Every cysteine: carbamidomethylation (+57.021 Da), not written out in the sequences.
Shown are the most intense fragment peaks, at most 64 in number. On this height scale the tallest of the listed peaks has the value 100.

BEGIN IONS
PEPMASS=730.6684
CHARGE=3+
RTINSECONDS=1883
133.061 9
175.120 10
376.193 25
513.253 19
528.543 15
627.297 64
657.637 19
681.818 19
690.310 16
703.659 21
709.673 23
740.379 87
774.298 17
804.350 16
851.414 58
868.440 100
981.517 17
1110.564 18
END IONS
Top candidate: KM[Oxidation]EGDLNEM[Oxidation]EIQLNHSNR 99%
Molecular formula: C87H144N28O34S2
Calculated mass: 2188.9841 Da
Precursor error: -0.3 ppm
Intensity explained: 78%
Bond coverage: 10 of 17
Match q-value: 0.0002
Measured neutral mass: 2188.983 Da
Ions assigned: 175.120 [y1] | 376.193 [y3] | 513.253 [y4] | 627.297 [y5] | 690.310 [b6] | 740.379 [y6] | 804.350 [b7] | 851.414 [y7-NH3] | 868.440 [y7] | 981.517 [y8] | 1110.564 [y9]

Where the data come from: The material is from Mus musculus. The sample: material: soleus muscle fiber sarcoplasm, laser-microdissected; extract: tryptic digest. Proteins were proteolysed with trypsin. What were the spectra measured on? Q Exactive.